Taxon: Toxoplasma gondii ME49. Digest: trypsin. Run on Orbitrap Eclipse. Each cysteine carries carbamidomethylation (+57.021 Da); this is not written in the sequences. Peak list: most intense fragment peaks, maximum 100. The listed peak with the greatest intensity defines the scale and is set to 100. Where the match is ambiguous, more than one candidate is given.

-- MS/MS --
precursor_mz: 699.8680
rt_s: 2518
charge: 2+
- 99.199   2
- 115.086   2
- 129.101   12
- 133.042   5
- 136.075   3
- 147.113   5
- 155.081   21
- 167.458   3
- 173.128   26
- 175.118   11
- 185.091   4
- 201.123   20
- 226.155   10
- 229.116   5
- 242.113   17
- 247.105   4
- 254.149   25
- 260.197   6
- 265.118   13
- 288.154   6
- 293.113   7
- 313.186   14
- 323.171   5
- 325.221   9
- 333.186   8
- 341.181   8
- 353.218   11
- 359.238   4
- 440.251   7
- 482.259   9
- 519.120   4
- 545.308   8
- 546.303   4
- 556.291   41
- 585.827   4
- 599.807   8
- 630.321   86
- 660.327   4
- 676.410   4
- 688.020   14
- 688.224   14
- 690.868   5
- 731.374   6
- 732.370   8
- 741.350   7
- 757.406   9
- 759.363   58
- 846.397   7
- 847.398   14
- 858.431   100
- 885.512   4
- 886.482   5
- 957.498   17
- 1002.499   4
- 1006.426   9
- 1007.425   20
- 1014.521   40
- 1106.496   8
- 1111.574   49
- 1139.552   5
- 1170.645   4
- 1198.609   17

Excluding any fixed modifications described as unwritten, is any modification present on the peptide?
No modifications to list.

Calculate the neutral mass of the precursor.
Computed: 1397.721 Da. Method: (m/z − 1.00728) × 2.

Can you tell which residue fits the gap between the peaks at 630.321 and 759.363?
Spacing 129.042 -> glutamate (E), residue mass 129.043.

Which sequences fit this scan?
SISPGVVEPAEASR (0.99)

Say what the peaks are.
155.081 [int. PG], 173.128 [a2], 175.118 [y1], 185.091 [int. SP], 201.123 [b2], 229.116 [int. VE], 242.113 [int. SPG], 254.149 [int. PGV], 288.154 [b3], 333.186 [y3], 341.181 [int. SPGV], 353.218 [int. PGVV], 482.259 [int. PGVVE], 556.291 [y11^2+], 599.807 [y12^2+], 630.321 [y6], 690.868 [precursor-18^2+], 741.350 [y7-18], 759.363 [y7], 858.431 [y8], 957.498 [y9], 1014.521 [y10], 1111.574 [y11], 1198.609 [y12]